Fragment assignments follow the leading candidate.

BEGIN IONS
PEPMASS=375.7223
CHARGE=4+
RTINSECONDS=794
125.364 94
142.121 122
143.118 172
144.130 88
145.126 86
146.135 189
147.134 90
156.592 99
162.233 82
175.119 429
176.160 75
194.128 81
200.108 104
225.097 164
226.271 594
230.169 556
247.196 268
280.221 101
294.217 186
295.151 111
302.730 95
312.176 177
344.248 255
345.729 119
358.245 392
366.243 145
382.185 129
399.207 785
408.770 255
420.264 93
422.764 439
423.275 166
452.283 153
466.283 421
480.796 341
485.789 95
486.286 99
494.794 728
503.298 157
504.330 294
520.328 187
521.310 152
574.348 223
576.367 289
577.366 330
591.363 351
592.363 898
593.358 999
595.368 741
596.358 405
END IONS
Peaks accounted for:
y1: 175.119
y2: 312.176
y2²⁺: 156.592
y3: 399.207
y3²⁺: 200.108
b1²⁺: 294.217
b2²⁺: 358.245
b3²⁺: 422.764
b4²⁺: 466.283
b5²⁺: 494.794
y2-NH3: 295.151
y3-NH3: 382.185
b5-H2O²⁺: 485.789
b5-NH3²⁺: 486.286
whole tag: 230.169
Putative IDs:
- (+229.16)-K(+229.16)QESGISHR (confidence 99%)
Modifications: a TMT 6/10/11-plex tag on the N-terminus and a TMT 6/10/11-plex tag on K1 | Calculated monoisotopic mass: 1498.8622 Da | Intensity explained: 35% | Cleavages seen: 8 of 8 | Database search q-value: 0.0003 | From protein: Regulator of nonsense transcripts 3B (UPF3B, Q9BZI7) | Species: Homo sapiens | Observed mass: 1498.860 Da

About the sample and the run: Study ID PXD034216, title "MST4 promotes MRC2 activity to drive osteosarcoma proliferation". The sample is from Homo sapiens. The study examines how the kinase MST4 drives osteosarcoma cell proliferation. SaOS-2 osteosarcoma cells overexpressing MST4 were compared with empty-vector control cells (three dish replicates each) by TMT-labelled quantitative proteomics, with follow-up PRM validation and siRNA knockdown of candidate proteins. Sample details: strain: SaOS-2; material: osteosarcoma cells; tmt mix: MST4 overexpression and empty vector control, three replicates each. Proteolysis was carried out with trypsin. Precursors were fragmented using HCD; instrument: Orbitrap Fusion.